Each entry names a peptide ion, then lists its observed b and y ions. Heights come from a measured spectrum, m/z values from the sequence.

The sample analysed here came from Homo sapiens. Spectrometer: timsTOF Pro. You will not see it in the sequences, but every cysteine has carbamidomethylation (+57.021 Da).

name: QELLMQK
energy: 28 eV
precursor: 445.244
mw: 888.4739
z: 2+
productMz: [258.108, 275.171, 406.212, 519.296, 632.380, 743.376]
h: [781, 663, 999, 495, 814, 479]
ann: ["b2", "y2", "y3", "y4", "y5", "b6"]

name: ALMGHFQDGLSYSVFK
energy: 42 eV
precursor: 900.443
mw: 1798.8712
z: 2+
productMz: [294.181, 393.250, 480.282, 510.249, 643.345, 657.318, 730.377, 785.376, 843.461, 900.403, 900.483, 957.425, 1015.509, 1070.509, 1143.568, 1157.541, 1290.636, 1320.604, 1484.717, 1506.705]
h: [515, 540, 500, 762, 536, 453, 324, 350, 381, 999, 371, 335, 515, 402, 402, 252, 319, 319, 185, 46]
ann: ["y2", "y3", "y4", "b5", "y5", "b6", "y6", "b7", "y7", "b8", "y8", "b9", "y9", "b10", "y10", "b11", "y11", "b12", "y13", "b14"]

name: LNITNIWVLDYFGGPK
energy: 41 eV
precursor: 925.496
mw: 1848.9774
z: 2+
productMz: [442.266, 668.340, 669.393, 896.451, 1181.599, 1294.683, 1622.858]
h: [564, 681, 646, 670, 870, 435, 999]
ann: ["b4", "y6", "b6", "y8", "y10", "y11", "y14"]

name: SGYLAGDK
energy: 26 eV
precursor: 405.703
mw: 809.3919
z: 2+
productMz: [262.140, 308.124, 319.161, 390.198, 503.282, 666.346, 723.367]
h: [599, 604, 730, 565, 538, 999, 538]
ann: ["y2", "b3", "y3", "y4", "y5", "y6", "y7"]

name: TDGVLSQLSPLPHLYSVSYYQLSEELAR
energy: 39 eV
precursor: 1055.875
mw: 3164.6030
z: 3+
productMz: [274.103, 373.172, 486.256, 701.346, 704.357, 814.430, 817.441, 901.463, 904.483, 945.500, 1028.013, 1108.563, 1111.062, 1111.599, 1133.081, 1176.597, 1231.634, 1233.139, 1297.168, 1340.684, 1345.711, 1358.659, 1397.227]
h: [539, 539, 999, 337, 208, 460, 208, 262, 219, 369, 609, 411, 614, 134, 614, 529, 369, 460, 320, 417, 491, 572, 390]
ann: ["b3", "b4", "b5", "b7", "y6", "b8", "y7", "b9", "b17²⁺", "y8", "y17²⁺", "y9", "b20²⁺", "b11", "y19²⁺", "y20²⁺", "b22²⁺", "y21²⁺", "y22²⁺", "y23²⁺", "b13", "y11", "y24²⁺"]